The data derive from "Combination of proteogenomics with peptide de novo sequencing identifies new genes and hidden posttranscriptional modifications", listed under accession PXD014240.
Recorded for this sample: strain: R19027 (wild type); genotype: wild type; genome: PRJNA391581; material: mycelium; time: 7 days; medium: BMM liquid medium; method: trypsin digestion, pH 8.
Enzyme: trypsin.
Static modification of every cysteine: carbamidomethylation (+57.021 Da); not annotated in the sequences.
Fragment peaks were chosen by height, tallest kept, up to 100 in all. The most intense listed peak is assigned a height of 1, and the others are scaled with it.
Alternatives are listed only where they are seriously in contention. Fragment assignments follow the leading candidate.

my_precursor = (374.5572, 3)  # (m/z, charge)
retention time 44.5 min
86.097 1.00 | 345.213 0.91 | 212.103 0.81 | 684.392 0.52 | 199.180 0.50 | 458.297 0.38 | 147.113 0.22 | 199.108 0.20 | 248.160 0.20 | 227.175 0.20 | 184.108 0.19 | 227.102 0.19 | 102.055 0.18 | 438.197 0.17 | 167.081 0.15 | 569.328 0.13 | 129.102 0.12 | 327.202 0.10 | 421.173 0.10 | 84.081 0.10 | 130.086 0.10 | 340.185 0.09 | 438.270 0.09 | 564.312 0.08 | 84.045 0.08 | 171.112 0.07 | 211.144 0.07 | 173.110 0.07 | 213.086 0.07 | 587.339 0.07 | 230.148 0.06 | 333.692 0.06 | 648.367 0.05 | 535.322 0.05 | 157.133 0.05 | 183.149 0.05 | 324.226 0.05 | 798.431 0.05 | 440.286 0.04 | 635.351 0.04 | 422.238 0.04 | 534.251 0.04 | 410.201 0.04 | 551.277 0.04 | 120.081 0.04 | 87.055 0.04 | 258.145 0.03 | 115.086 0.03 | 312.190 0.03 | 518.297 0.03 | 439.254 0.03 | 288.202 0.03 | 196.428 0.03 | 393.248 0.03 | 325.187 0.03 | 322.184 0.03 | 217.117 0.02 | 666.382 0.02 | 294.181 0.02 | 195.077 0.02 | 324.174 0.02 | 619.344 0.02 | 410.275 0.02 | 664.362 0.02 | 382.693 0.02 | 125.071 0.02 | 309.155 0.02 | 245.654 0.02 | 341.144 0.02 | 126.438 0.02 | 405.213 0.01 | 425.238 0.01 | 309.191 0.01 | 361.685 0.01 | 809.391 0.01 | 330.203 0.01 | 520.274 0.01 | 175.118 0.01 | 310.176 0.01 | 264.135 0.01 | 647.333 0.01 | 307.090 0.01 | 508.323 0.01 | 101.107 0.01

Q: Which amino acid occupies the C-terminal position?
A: Lysine, i.e. K.

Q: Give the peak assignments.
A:
- y(1) +K, 147.113
- y(2) +T, 248.160
- y(3) +P, 345.213
- y(3)++, 173.110
- y(4) +L, 458.297
- y(5) +E, 587.339
- y(6) +P, 684.392
- y(7) +N, 798.431
- b(2) +LL, 227.175
- b(3) +P, 324.226
- b(4) +N, 438.270
- b(5) +P, 535.322
- b(6) +E, 664.362
- y(1)-H2O, 129.102
- y(1)-NH3, 130.086
- y(2)-H2O, 230.148
- y(3)-H2O, 327.202
- y(4)-H2O, 440.286
- y(5)-H2O, 569.328
- y(6)-H2O, 666.382
- y(6)-H2O++, 333.692
- b(5)-NH3, 518.297
- b(6)-NH3, 647.333
- a(2), 199.180
- a(4), 410.275
- internal PT-CO, 171.112
- internal LP-CO, 183.149
- internal PN-CO, 184.108
- internal PT, 199.108
- internal LP, 211.144
- internal PN, 212.103
- internal PE, 227.102
- internal LPT-H2O, 294.181
- internal PNP, 309.155
- internal LPT, 312.190
- internal LPN, 325.187
- internal PEL, 340.185
- internal NPE, 341.144
- internal LPNP, 422.238
- internal PNPE, 438.197
- internal PNPEL, 551.277
- immonium E-H2O, 84.045
- immonium K-NH3, 84.081
- immonium L/I, 86.097
- immonium N, 87.055
- immonium K, 101.107
- immonium E, 102.055

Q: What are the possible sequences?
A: LLPNPELPTK (confidence 0.99)

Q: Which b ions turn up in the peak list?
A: b2, b3, b4, b5 and b6.

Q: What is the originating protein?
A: Metallo-beta-lactamase domain-containing protein (SMACR_07719, A0A8S8ZB48), residues 283 to 292.